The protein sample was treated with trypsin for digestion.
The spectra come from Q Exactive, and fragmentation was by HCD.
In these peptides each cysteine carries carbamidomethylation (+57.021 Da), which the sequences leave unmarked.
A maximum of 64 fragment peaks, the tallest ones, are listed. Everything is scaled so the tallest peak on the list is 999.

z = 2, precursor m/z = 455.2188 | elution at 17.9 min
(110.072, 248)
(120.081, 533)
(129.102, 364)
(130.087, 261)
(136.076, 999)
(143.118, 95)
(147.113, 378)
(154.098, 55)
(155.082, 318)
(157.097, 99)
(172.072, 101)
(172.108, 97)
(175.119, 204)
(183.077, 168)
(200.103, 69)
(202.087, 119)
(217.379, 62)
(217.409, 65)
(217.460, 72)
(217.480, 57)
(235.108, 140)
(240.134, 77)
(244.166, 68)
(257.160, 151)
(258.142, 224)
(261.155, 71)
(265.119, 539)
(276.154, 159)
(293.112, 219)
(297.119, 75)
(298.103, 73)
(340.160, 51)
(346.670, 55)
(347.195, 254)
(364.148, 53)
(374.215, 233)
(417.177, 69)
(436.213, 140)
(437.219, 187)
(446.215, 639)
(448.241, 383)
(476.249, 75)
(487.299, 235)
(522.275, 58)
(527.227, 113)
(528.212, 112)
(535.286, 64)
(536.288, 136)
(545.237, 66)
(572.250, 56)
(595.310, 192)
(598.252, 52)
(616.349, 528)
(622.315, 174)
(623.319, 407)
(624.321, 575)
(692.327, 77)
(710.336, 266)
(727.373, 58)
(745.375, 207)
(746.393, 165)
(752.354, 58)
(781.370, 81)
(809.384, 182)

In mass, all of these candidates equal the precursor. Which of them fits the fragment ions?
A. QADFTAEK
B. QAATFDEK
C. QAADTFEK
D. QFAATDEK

A

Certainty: 0.99
Fragment annotation:
147.11,y1
276.15,y2
347.20,y3
448.24,y4
595.31,y5
710.34,y6
781.37,y7
200.10,b2
129.10,y1-H2O
130.09,y1-NH3
258.14,y2-H2O
692.33,y6-H2O
346.67,y6-H2O 2+
183.08,b2-NH3
297.12,b3-H2O
298.10,b3-NH3
545.24,b5-H2O
172.11,a2
446.22,precursor-H2O 2+
364.15,DFT internal
120.08,imm(F)
Another precursor seems to contribute: VGEFSGANK/2 at m/z 454.73, with b2 157.10, y2 261.16, y5 476.25, y6 623.32, y7 752.35, y8 809.38